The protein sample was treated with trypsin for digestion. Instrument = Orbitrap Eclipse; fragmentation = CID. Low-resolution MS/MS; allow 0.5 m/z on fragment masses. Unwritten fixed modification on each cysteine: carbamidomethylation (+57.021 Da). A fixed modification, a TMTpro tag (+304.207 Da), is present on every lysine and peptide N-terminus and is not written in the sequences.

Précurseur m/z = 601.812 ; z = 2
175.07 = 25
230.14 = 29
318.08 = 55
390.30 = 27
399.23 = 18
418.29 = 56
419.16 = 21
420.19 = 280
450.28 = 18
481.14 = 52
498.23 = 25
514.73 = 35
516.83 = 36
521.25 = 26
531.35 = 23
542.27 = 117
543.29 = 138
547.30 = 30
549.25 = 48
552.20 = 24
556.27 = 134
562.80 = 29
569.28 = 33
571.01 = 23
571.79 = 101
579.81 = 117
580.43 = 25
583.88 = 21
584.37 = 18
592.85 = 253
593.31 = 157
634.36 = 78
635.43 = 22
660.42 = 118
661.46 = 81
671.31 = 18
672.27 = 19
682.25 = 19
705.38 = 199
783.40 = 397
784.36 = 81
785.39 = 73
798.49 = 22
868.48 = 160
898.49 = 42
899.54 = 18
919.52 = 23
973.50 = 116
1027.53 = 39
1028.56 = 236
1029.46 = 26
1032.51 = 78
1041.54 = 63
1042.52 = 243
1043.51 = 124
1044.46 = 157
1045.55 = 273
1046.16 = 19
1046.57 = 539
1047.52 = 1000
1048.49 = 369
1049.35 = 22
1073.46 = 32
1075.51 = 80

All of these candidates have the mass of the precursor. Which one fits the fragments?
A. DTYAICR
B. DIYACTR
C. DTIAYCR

Candidate C.

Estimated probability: 99%
Ions assigned: [(783.40, "y6"), (420.19, "b1"), (592.85, "precursor-H2O++"), (1028.56, "b6"), (705.38, "b4"), (868.48, "b5"), (784.36, "y6 isotope"), (634.36, "b3"), (318.08, "y2-NH3"), (481.14, "y3-NH3"), (569.28, "y4"), (521.25, "b2"), (1029.46, "b6 isotope"), (498.23, "y3"), (175.07, "y1"), (552.20, "y4-NH3"), (635.43, "b3 isotope")]